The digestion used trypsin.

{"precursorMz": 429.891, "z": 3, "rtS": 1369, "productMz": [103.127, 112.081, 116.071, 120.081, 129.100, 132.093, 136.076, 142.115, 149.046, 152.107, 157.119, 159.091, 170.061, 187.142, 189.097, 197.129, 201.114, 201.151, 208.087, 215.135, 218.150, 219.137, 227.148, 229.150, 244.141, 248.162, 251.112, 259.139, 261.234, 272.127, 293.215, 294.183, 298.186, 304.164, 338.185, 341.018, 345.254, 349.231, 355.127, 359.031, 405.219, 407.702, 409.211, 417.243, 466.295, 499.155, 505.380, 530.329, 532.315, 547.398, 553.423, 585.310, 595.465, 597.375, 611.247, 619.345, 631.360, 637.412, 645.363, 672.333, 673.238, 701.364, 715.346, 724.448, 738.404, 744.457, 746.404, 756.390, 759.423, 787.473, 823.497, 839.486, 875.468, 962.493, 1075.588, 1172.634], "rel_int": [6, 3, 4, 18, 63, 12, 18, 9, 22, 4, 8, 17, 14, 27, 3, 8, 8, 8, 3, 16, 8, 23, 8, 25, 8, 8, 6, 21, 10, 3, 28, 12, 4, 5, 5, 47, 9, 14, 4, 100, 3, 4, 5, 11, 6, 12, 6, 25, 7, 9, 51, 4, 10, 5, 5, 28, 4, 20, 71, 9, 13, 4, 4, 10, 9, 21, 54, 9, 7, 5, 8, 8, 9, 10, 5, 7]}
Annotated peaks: {"y2 +TK": 248.162, "y6": 738.404, "y7 +H": 875.468, "y8 +S": 962.493, "y9 +L": 1075.588, "y10 +P": 1172.634, "y2-NH3++": 116.071, "Imm-Y": 136.076}
Peptide call: DPLSHYDVITK
Reliability: probable, 90%
Mods: none
Elemental formula: C58H90N14O19
Calculated mass: 1286.6507 Da
Share of listed intensity explained: 6%
Bond coverage: 6 of 10
Measured neutral mass: 1286.651 Da
Order not shown by the fragments: Y6-I9, T10-K11